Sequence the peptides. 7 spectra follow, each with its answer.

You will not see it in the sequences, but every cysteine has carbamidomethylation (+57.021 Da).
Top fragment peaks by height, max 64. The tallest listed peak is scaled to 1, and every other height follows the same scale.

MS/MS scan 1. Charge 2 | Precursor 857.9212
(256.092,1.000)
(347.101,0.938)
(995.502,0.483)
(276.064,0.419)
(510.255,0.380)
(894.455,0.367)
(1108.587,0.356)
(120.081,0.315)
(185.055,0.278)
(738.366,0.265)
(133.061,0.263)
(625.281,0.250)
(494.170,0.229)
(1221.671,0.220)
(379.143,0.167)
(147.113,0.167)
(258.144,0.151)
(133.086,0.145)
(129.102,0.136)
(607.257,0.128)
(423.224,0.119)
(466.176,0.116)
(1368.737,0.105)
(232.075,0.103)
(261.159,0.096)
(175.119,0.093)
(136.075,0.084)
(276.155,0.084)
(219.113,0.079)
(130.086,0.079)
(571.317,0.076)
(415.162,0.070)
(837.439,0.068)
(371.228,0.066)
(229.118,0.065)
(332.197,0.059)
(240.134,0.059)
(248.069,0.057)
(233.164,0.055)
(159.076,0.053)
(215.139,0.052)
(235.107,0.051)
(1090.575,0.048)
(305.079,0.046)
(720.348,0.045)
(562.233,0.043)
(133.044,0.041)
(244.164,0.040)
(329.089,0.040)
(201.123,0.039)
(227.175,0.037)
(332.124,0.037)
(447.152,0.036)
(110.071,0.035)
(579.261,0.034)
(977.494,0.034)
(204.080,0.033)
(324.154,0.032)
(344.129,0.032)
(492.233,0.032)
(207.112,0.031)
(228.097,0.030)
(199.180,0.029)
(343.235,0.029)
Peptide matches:
  DCAFLLTGVLDSFEK: very high
Calculated mass: 1713.8284 Da
Measured neutral mass: 1713.828 Da
Order taken from the database: D1-C2
Peak identities:
| m/z | ion |
|---|---|
| 147.113 | y1 +K |
| 276.155 | y2 +E |
| 423.224 | y3 +F |
| 510.255 | y4 +S |
| 625.281 | y5 +D |
| 738.366 | y6 +L |
| 837.439 | y7 +V |
| 894.455 | y8 +G |
| 995.502 | y9 +T |
| 1108.587 | y10 +L |
| 1221.671 | y11 +L |
| 1368.737 | y12 +F |
| 276.064 | b2 +DC |
| 347.101 | b3 +A |
| 494.170 | b4 +F |
| 607.257 | b5 +L |
| 129.102 | y1-H2O |
| 130.086 | y1-NH3 |
| 258.144 | y2-H2O |
| 329.089 | b3-H2O |
| 248.069 | a2 |
| 466.176 | a4 |
| 579.261 | a5 |
| 159.076 | internal-TG |
| 199.180 | internal-LL-CO |
| 201.123 | internal-LD-CO |
| 204.080 | internal-CA-CO |
| 207.112 | internal-SF-CO |
| 215.139 | internal-LT |
| 219.113 | internal-AF |
| 227.175 | internal-LL |
| 229.118 | internal-LD |
| 232.075 | internal-CA |
| 233.164 | internal-FL-CO |
| 235.107 | internal-SF |
| 261.159 | internal-FL |
| 332.197 | internal-AFL |
| 371.228 | internal-LTGV |
| 379.143 | internal-CAF |
| 120.081 | imm(F) |
| 133.044 | imm(C(cam)) |

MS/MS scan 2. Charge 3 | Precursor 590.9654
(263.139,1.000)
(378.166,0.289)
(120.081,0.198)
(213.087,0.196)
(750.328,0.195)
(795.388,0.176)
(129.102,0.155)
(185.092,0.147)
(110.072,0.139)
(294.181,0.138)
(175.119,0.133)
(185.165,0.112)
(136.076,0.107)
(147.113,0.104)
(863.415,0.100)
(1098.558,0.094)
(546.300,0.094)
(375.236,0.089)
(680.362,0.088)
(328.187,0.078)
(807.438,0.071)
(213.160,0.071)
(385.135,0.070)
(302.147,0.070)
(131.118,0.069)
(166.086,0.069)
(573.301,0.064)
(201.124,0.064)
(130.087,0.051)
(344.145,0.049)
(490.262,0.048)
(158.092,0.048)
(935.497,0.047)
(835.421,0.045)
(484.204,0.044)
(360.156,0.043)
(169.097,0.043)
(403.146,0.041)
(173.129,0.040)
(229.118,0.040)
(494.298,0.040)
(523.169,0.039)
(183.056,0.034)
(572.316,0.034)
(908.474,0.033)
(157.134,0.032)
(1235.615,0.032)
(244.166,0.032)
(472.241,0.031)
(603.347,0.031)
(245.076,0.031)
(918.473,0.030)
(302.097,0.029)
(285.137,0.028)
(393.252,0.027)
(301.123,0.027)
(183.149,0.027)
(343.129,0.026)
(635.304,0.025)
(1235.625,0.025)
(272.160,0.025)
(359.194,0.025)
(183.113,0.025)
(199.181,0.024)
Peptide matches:
  KVDEYDIIDGETVFK: very high
Calculated mass: 1769.8723 Da
Protein's organism: Spodoptera frugiperda
Measured neutral mass: 1769.874 Da
Order taken from the database: K1-E4, G10-E11
Peak identities:
| m/z | ion |
|---|---|
| 147.113 | y1 +K |
| 294.181 | y2 +F |
| 393.252 | y3 +V |
| 494.298 | y4 +T |
| 680.362 | y6 +GE |
| 795.388 | y7 +D |
| 908.474 | y8 +I |
| 472.241 | b4 |
| 635.304 | b5 +Y |
| 750.328 | b6 +D |
| 863.415 | b7 +I |
| 129.102 | y1-H2O |
| 130.087 | y1-NH3 |
| 835.421 | a7 |
| 302.097 | internal-DGE |
| 344.145 | internal-VDE |
| 403.146 | internal-DGET |
| 523.169 | internal-DEYD |
| 120.081 | imm(F) |
| 136.076 | imm(Y) |

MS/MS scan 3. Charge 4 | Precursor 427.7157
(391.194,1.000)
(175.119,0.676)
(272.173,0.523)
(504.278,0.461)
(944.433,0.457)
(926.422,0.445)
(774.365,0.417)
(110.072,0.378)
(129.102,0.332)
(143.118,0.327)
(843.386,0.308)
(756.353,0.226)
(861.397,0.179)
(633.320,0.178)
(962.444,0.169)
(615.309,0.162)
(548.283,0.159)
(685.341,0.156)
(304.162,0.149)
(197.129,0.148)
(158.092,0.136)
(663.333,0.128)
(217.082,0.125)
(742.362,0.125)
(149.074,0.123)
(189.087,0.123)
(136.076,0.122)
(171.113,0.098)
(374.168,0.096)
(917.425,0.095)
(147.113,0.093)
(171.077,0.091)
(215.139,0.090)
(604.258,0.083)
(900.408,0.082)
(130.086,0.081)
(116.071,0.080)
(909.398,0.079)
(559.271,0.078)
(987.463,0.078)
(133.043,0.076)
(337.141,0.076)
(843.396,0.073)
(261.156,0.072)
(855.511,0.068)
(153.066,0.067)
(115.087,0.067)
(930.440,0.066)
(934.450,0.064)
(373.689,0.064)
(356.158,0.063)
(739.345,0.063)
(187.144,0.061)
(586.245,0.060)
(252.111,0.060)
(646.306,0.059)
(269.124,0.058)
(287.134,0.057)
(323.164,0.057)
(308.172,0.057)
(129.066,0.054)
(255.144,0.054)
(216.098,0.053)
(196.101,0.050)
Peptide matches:
  GLHNHSQSTIEISER: very high
Calculated mass: 1706.8336 Da
Protein's organism: Spodoptera frugiperda
Measured neutral mass: 1706.834 Da
Order taken from the database: G1-L2, N4-H5
Peak identities:
| m/z | ion |
|---|---|
| 175.119 | y1 +R |
| 304.162 | y2 +E |
| 391.194 | y3 +S |
| 196.101 | y3++ |
| 504.278 | y4 +I |
| 633.320 | y5 +E |
| 171.113 | b2 +GL |
| 308.172 | b3 +H |
| 559.271 | b5 +NH |
| 646.306 | b6 +S |
| 774.365 | b7 +Q |
| 861.397 | b8 +S |
| 962.444 | b9 +T |
| 158.092 | y1-NH3 |
| 287.134 | y2-NH3 |
| 374.168 | y3-NH3 |
| 615.309 | y5-H2O |
| 756.353 | b7-H2O |
| 843.386 | b8-H2O |
| 944.433 | b9-H2O |
| 143.118 | a2 |
| 934.450 | a9 |
| 171.077 | internal-ST-H2O |
| 187.144 | internal-TI-CO |
| 189.087 | internal-ST |
| 197.129 | internal-TI-H2O |
| 215.139 | internal-TI |
| 216.098 | internal-SQ |
| 217.082 | internal-SE |
| 252.111 | internal-HN |
| 110.072 | imm(H) |

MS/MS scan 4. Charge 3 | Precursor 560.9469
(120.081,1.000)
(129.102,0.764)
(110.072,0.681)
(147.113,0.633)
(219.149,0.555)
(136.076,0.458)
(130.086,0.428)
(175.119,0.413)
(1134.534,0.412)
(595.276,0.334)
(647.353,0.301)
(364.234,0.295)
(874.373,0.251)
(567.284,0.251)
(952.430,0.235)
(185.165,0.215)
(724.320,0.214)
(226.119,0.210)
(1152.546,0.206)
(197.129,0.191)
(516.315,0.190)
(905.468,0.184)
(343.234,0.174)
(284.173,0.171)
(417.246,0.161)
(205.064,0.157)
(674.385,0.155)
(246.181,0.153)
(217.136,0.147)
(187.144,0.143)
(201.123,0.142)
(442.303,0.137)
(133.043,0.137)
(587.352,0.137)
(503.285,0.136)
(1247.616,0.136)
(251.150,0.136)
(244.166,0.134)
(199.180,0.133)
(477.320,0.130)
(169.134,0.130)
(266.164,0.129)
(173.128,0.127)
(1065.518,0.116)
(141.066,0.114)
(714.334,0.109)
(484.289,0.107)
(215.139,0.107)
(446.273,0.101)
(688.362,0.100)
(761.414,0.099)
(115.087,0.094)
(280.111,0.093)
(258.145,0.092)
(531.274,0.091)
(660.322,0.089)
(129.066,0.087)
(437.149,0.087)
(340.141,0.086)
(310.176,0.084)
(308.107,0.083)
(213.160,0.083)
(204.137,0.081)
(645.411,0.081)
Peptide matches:
  M(+15.99)GTLLSNDSVYSLHK: high
Calculated mass: 1679.8189 Da
Measured neutral mass: 1679.819 Da
Order taken from the database: M1-G2, L4-V10, S12-L13
Peak identities:
| m/z | ion |
|---|---|
| 147.113 | y1 +K |
| 284.173 | y2 +H |
| 484.289 | y4 +SL |
| 647.353 | y5 +Y |
| 688.362 | y12++ |
| 205.064 | b2 +M(+15.99)G |
| 129.102 | y1-H2O |
| 130.086 | y1-NH3 |
| 266.164 | y2-H2O |
| 141.066 | b2-CH4SO |
| 110.072 | imm(H) |
| 136.076 | imm(Y) |

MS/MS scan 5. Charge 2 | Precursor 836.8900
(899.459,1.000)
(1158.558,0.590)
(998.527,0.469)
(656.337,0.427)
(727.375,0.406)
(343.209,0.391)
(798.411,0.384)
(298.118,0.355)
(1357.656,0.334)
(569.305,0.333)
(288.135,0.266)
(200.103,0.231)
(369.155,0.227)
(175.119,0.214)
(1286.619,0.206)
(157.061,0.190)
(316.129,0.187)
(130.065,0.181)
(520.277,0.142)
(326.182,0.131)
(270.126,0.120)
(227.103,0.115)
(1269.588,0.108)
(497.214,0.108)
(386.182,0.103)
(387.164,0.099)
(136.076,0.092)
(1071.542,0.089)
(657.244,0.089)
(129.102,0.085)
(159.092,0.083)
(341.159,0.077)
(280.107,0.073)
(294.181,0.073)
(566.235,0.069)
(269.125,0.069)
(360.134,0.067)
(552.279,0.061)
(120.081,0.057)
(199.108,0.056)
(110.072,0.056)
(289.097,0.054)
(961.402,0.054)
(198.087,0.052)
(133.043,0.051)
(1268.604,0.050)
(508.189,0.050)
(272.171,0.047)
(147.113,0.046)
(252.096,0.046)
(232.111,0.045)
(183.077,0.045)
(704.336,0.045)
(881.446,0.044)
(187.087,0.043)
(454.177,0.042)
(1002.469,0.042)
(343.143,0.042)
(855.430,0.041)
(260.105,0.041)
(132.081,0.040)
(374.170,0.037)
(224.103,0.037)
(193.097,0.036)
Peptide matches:
  EWAQCVTAASPEPAR: very high
Calculated mass: 1671.7675 Da
Measured neutral mass: 1671.765 Da
Order taken from the database: E1-W2, P11-E12, P13-A14
Peak identities:
| m/z | ion |
|---|---|
| 175.119 | y1 +R |
| 343.209 | y3 +PA |
| 569.305 | y5 +PE |
| 656.337 | y6 +S |
| 727.375 | y7 +A |
| 798.411 | y8 +A |
| 899.459 | y9 +T |
| 998.527 | y10 +V |
| 1158.558 | y11 +C |
| 1286.619 | y12 +Q |
| 1357.656 | y13 +A |
| 316.129 | b2 +EW |
| 387.164 | b3 +A |
| 326.182 | y3-NH3 |
| 552.279 | y5-NH3 |
| 881.446 | y9-H2O |
| 1268.604 | y12-H2O |
| 1269.588 | y12-NH3 |
| 298.118 | b2-H2O |
| 369.155 | b3-H2O |
| 497.214 | b4-H2O |
| 657.244 | b5-H2O |
| 288.135 | a2 |
| 199.108 | internal-PE-CO |
| 200.103 | internal-AQ |
| 227.103 | internal-PE |
| 232.111 | internal-CV-CO |
| 260.105 | internal-CV |
| 289.097 | internal-QC |
| 360.134 | internal-AQC |
| 386.182 | internal-WAQ |
| 133.043 | imm(C(cam)) |
| 159.092 | imm(W) |

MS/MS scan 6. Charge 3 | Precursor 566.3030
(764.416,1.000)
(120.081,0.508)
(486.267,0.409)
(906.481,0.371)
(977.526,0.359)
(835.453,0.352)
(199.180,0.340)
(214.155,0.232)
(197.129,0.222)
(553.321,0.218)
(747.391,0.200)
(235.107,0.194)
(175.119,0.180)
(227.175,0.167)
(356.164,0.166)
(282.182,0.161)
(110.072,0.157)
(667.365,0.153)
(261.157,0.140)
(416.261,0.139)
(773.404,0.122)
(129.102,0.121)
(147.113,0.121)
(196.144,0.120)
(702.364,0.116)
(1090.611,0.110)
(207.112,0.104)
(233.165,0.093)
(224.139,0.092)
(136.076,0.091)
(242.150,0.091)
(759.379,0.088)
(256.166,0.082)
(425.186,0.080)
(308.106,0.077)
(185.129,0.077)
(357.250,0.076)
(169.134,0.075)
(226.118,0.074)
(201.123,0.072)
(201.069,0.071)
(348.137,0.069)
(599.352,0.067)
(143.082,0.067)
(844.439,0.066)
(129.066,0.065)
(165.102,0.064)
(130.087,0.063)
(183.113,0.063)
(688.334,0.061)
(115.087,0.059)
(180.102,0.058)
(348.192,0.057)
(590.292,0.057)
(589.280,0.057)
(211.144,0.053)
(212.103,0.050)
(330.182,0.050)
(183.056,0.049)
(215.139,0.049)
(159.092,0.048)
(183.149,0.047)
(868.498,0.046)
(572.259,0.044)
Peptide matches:
  QLMSFLAAAPNHGLAR: very high
Calculated mass: 1695.8879 Da
Measured neutral mass: 1695.887 Da
Order taken from the database: Q1-L2, M3-F5, G13-A15
Peak identities:
| m/z | ion |
|---|---|
| 175.119 | y1 +R |
| 416.261 | y4 +GLA |
| 553.321 | y5 +H |
| 667.365 | y6 +N |
| 764.416 | y7 +P |
| 835.453 | y8 +A |
| 977.526 | y10 +AA |
| 1090.611 | y11 +L |
| 242.150 | b2 +QL |
| 747.391 | y7-NH3 |
| 224.139 | b2-H2O |
| 356.164 | b3-NH3 |
| 589.280 | b5-H2O |
| 702.364 | b6-H2O |
| 773.404 | b7-H2O |
| 844.439 | b8-H2O |
| 214.155 | a2 |
| 115.087 | internal-AA-CO |
| 143.082 | internal-AA |
| 185.129 | internal-LA |
| 207.112 | internal-SF-CO |
| 212.103 | internal-PN |
| 235.107 | internal-SF |
| 256.166 | internal-LAA |
| 330.182 | internal-SFL-H2O |
| 348.192 | internal-SFL |
| 110.072 | imm(H) |
| 120.081 | imm(F) |

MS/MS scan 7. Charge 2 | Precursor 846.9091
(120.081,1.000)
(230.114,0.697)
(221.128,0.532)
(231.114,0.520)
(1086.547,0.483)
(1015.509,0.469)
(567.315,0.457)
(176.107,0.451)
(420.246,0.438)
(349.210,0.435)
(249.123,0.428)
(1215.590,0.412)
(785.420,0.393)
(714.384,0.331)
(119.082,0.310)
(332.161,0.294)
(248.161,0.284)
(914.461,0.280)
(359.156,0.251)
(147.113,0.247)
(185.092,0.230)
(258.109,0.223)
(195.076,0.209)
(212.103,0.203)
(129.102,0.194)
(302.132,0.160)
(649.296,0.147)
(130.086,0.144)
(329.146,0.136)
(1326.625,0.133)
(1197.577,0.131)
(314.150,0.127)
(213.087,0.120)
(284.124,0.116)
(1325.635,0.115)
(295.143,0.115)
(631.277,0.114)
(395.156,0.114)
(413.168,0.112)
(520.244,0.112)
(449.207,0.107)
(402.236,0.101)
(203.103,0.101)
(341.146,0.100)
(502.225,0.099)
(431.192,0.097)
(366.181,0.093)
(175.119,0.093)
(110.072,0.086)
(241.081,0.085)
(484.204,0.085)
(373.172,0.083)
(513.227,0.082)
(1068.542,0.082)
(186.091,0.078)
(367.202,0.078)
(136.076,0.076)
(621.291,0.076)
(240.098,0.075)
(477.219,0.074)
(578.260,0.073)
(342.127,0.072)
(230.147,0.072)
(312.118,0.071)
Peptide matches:
  FTTQEATEAFFATTK: very high
Calculated mass: 1691.8043 Da
Measured neutral mass: 1691.804 Da
Order taken from the database: F1-T2, T3-Q4
Peak identities:
| m/z | ion |
|---|---|
| 147.113 | y1 +K |
| 248.161 | y2 +T |
| 349.210 | y3 +T |
| 420.246 | y4 +A |
| 567.315 | y5 +F |
| 714.384 | y6 +F |
| 785.420 | y7 +A |
| 914.461 | y8 +E |
| 1015.509 | y9 +T |
| 1086.547 | y10 +A |
| 1215.590 | y11 +E |
| 249.123 | b2 +FT |
| 129.102 | y1-H2O |
| 130.086 | y1-NH3 |
| 230.147 | y2-H2O |
| 402.236 | y4-H2O |
| 1068.542 | y10-H2O |
| 1197.577 | y11-H2O |
| 1325.635 | y12-H2O |
| 231.114 | b2-H2O |
| 332.161 | b3-H2O |
| 221.128 | a2 |
| 185.092 | internal-TT-H2O |
| 203.103 | internal-TT |
| 212.103 | internal-TQ-H2O |
| 230.114 | internal-TQ |
| 240.098 | internal-QE-H2O |
| 258.109 | internal-QE |
| 295.143 | internal-FF |
| 329.146 | internal-QEA |
| 341.146 | internal-TQE-H2O |
| 359.156 | internal-TQE |
| 366.181 | internal-AFF |
| 373.172 | internal-ATEA |
| 120.081 | imm(F) |

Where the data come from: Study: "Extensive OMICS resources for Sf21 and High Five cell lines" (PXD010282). Species in the dataset: Spodoptera frugiperda and Trichoplusia ni. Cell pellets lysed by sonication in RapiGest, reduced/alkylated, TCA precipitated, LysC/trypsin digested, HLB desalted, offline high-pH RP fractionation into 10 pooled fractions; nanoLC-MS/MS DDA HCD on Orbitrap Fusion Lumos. Digestion enzyme: trypsin. Charge deconvolution was applied to those fragments whose charge was readable.